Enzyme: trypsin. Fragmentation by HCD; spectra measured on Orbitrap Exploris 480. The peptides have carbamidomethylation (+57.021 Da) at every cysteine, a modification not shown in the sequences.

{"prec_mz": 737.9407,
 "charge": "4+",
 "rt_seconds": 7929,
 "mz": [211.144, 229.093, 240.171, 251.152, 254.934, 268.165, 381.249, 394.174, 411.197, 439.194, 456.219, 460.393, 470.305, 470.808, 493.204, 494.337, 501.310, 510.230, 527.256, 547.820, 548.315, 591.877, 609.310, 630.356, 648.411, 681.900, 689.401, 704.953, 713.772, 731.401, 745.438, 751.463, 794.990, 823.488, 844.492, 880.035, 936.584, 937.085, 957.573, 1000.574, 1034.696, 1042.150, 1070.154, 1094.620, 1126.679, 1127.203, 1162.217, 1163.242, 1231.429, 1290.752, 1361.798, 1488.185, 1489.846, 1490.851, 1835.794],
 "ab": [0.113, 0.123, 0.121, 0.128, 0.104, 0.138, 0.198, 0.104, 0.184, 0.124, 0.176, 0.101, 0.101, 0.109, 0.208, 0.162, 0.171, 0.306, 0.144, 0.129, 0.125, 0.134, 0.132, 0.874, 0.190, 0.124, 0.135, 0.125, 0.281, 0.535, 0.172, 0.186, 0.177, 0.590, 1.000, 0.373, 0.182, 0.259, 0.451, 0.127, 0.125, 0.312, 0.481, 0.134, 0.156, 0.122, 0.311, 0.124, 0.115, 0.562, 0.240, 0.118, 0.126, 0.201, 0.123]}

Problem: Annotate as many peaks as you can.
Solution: 844.492 y8 | 630.356 y6 | 823.488 y16^2 | 1290.752 y12 | 731.401 y7 | 1070.154 y21^2 | 957.573 y9 | 880.035 y17^2 | 1162.217 y23^2 | 510.230 b6-NH3 | 713.772 y21^3 | 937.085 y18^2 isotope | 1361.798 y13 | 381.249 int IGPI | 751.463 y22^3 | 936.584 y18^2 | 794.990 y15^2 | 745.438 y14^2 | 494.337 int PILLG | 1126.679 y22^2 | 527.256 b6 | 268.165 int IGP | 1094.620 y10 | 609.310 b7-NH3 | 547.820 y10^2 | 251.152 int HI | 229.093 int NN | 211.144 int PI

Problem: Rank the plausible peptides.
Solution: VAAGNNVAIGPILLGVKAPVHILTPSATVR, secure, 99%

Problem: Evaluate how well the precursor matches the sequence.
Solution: By calculation the m/z is 737.9407, which means an error of +0.1 ppm.

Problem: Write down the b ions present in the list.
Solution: b6.